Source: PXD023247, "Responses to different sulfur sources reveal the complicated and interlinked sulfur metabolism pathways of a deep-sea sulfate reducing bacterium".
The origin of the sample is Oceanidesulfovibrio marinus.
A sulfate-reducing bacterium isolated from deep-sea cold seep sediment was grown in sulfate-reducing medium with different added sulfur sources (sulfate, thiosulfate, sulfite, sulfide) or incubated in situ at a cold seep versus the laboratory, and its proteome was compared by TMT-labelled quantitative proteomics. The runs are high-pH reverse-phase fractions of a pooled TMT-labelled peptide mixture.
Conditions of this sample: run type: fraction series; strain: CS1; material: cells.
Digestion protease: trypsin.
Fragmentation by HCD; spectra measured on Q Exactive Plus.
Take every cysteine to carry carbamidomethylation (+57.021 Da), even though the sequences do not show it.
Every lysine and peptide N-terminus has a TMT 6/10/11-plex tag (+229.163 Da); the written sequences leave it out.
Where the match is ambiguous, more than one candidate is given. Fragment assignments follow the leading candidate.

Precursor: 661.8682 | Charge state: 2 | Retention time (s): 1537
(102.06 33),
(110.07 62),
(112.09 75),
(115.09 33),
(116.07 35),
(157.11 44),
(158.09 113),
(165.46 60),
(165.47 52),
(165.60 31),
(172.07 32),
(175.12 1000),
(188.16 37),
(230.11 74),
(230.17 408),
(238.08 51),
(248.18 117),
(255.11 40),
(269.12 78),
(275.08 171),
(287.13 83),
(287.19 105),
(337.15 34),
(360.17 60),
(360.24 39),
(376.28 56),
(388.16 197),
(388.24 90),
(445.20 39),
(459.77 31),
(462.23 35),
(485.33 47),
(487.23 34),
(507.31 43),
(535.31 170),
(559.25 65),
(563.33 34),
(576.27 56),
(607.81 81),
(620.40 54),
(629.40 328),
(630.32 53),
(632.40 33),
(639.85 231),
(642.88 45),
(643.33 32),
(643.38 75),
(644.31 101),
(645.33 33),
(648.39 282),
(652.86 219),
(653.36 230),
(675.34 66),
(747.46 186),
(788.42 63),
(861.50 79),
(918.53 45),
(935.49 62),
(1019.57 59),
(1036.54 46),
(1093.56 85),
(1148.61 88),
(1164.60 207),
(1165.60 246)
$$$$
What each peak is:
175.12 → y1
462.23 → y4
576.27 → y5
675.34 → y6
788.42 → y7
935.49 → y8
1036.54 → y9
287.19 → b1
388.24 → b2
535.31 → b3
648.39 → b4
747.46 → b5
861.50 → b6
918.53 → b7
1019.57 → b8
1148.61 → b9
157.11 → y1-18
158.09 → y1-17
287.13 → y2-17
445.20 → y4-17
559.25 → y5-17
360.24 → a2
507.31 → a3
620.40 → a4
652.86 → parent-18^2
653.36 → parent-17^2
172.07 → internal NG
102.06 → imm E
112.09 → imm R-17
230.17 → tag ion
Candidates:
1. GTFIVNGTER: 99%
Share of listed intensity explained: 57% | Bonds covered: 9 of 9 | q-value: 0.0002 | Protein: DNA-directed RNA polymerase subunit beta (rpoB, A0ABX6NLD5) | Taxon: Oceanidesulfovibrio marinus | Precursor neutral mass: 1321.722 Da | Order taken from the database: none